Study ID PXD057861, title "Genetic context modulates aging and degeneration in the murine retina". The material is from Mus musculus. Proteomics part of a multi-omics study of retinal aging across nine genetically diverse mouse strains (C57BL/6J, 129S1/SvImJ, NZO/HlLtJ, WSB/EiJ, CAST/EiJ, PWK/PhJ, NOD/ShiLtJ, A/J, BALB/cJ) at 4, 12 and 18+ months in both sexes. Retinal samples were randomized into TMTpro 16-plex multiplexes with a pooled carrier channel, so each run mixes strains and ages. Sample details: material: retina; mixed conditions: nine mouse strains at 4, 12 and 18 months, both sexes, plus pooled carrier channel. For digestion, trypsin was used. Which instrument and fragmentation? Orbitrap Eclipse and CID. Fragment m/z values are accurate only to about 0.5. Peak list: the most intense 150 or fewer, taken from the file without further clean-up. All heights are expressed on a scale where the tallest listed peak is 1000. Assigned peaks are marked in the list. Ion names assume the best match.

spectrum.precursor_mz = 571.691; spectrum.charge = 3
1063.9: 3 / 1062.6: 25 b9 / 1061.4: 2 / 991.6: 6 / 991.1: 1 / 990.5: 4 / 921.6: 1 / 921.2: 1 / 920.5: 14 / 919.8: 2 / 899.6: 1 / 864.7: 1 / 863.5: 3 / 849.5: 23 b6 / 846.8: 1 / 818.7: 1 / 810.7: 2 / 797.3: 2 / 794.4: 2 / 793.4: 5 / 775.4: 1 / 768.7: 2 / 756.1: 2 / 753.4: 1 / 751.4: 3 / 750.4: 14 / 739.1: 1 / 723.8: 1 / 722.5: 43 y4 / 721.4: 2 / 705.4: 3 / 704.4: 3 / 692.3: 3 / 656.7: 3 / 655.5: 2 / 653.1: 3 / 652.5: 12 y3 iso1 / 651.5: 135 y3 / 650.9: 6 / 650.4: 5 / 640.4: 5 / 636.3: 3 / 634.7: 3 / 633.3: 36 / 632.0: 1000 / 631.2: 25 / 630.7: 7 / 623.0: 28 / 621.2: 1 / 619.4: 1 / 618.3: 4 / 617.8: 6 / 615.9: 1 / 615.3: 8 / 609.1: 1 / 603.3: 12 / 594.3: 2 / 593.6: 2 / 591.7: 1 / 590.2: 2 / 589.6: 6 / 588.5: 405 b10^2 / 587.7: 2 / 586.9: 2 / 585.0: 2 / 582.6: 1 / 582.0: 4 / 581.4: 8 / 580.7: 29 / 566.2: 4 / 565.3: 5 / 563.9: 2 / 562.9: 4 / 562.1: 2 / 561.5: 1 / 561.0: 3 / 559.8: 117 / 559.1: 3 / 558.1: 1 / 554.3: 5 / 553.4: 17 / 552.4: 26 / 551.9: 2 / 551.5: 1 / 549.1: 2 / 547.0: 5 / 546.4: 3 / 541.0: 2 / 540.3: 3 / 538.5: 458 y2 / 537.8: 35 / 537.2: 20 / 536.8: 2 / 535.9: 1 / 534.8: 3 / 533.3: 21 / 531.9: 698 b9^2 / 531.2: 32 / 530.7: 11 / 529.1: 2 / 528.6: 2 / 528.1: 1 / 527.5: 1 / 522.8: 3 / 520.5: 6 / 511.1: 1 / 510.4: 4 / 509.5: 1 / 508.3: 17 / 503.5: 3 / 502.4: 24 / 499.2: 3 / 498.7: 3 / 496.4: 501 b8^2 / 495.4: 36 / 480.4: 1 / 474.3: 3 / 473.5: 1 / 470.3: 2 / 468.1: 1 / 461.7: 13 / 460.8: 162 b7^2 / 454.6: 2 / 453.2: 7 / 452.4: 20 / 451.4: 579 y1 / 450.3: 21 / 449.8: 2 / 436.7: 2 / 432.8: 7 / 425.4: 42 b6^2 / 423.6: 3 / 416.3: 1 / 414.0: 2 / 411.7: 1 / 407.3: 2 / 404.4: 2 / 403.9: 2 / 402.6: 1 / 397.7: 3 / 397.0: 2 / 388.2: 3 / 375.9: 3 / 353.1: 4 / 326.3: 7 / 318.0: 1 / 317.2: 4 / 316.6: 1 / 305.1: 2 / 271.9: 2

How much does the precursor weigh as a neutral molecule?
1712.051 Da, which is the difference m/z − 1.00728 multiplied by 3.

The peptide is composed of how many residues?
Peptide length = 12 residues.

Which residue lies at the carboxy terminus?
Lysine, written K.

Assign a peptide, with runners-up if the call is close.
* (tmtpro)-FLAGGVAAAISK(tmtpro), confident

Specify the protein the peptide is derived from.
ADP/ATP translocase 2 (Slc25a5, P51881), residues 12 to 23.

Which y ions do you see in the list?
y1, y2, y3 and y4.